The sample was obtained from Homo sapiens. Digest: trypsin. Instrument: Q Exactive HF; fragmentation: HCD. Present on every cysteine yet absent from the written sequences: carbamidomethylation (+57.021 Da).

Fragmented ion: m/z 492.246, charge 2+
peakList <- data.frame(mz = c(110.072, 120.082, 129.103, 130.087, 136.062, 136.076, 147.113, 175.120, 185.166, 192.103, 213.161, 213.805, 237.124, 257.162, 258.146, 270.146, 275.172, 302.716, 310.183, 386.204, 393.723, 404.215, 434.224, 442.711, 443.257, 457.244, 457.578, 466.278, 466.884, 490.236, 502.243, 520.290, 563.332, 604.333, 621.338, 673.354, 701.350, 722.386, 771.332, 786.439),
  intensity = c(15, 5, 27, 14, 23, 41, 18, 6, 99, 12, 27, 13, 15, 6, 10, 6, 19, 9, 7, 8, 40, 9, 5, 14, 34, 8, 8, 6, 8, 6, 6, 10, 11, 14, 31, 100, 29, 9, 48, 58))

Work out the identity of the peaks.
* 673.354 = y6-H3PO4
* 185.166 = a2
* 786.439 = y7-H3PO4
* 771.332 = y6
* 393.723 = y7-H3PO4 2+
* 443.257 = precursor-H3PO4 2+
* 213.161 = b2
* 129.103 = y1-H2O
* 275.172 = y2
* 147.113 = y1
* 442.711 = y7 2+
* 130.087 = y1-NH3
* 604.333 = y5
* 258.146 = y2-NH3
* 404.215 = y3
* 386.204 = y3-H2O
* 257.162 = y2-H2O

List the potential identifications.
VIS[Phospho]SIEQK
Match confidence: fairly high, 95%

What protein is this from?
14-3-3 protein eta (YWHAH, Q04917), residues 62 to 69 (not unique: other genes encoding it, 4).

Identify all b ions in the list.
b2.